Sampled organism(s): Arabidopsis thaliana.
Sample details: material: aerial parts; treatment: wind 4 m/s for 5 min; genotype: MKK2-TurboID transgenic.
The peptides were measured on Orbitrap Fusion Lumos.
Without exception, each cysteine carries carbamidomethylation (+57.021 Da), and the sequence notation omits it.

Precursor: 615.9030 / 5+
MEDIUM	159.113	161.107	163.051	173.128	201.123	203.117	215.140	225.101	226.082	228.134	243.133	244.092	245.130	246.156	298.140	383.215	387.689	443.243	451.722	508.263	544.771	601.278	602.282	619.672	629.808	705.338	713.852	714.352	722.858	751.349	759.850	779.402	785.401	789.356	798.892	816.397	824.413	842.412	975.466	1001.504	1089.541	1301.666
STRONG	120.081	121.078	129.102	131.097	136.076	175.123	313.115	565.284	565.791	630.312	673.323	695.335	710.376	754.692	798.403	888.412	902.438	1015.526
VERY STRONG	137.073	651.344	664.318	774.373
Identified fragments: 774.37 (y6); 664.32 (b12-H2O++); 175.12 (y1); 902.44 (b8); 120.08 (immonium F); 1015.53 (b9); 695.34 (y12++); 136.08 (immonium Y); 630.31 (b11++ 13C); 710.38 (y6-CH4SO); 888.41 (y7); 565.79 (b10++ 13C); 673.32 (b12++); 565.28 (b10++); 629.81 (b11++); 508.26 (b9++); 451.72 (b8++); 759.85 (y13++); 602.28 (y10++); 245.13 (int. PF); 387.69 (y6++); 824.41 (y7-CH4SO); 244.09 (int. NE); 816.40 (y14++); 714.35 (b13-NH3++); 228.13 (int. IN); 243.13 (int. EI); 173.13 (int. SL-CO); 713.85 (b13-H2O++); 225.10 (int. HS); 544.77 (y9++); 789.36 (b7); 215.14 (int. EI-CO); 383.22 (y3); 751.35 (y13-NH3++); 722.86 (b13++); 246.16 (y2); 201.12 (int. SL); 226.08 (int. NE-H2O); 1001.50 (y8); 779.40 (b14++)
ID: KGHSYSEIINESVIESVDSLNPFM[Oxidation]HAR [firm, 99%]
PTMs: oxidation on M24
Calculated monoisotopic mass: 3074.4767 Da
Precursor mass error: +0.6 ppm
Matched intensity: 64%
Bonds covered: 17 of 26
Source protein: Ketol-acid reductoisomerase, chloroplastic (At3g58610, Q05758)
Protein positions: 476-502
Protein's organism: Arabidopsis thaliana
Residues whose order the peaks leave open: K1-E7, S16-V17, P22-M24